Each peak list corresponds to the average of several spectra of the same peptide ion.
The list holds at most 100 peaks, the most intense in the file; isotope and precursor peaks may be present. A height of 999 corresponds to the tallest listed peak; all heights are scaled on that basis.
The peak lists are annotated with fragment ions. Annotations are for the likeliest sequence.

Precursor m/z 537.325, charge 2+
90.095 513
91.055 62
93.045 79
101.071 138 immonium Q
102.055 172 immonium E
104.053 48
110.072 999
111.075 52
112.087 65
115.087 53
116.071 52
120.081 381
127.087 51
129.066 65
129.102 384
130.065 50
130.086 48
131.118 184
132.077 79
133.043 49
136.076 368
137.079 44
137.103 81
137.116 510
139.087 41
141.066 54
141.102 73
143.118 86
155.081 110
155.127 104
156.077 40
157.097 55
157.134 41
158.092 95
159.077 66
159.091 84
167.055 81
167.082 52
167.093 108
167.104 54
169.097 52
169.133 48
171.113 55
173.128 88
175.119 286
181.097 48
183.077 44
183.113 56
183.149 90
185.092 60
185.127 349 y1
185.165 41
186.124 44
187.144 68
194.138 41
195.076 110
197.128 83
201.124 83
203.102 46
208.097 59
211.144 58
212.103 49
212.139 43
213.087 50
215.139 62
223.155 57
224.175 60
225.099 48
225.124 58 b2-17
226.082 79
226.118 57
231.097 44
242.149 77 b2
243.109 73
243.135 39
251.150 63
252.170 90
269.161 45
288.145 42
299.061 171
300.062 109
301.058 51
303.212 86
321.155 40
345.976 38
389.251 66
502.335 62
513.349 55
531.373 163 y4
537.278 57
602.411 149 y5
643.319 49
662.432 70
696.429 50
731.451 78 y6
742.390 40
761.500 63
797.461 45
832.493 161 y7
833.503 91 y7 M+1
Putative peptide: LQTEAPLK(+8.01)R(+10.01) (strong)
Chemical formula: C34[13C]12H82N8[15N]6O14
Calculated mass: 1072.6360 Da
Share of listed intensity explained: 14%
Species: Escherichia coli

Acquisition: Species sampled: Escherichia coli. MS/MS fragmentation: HCD.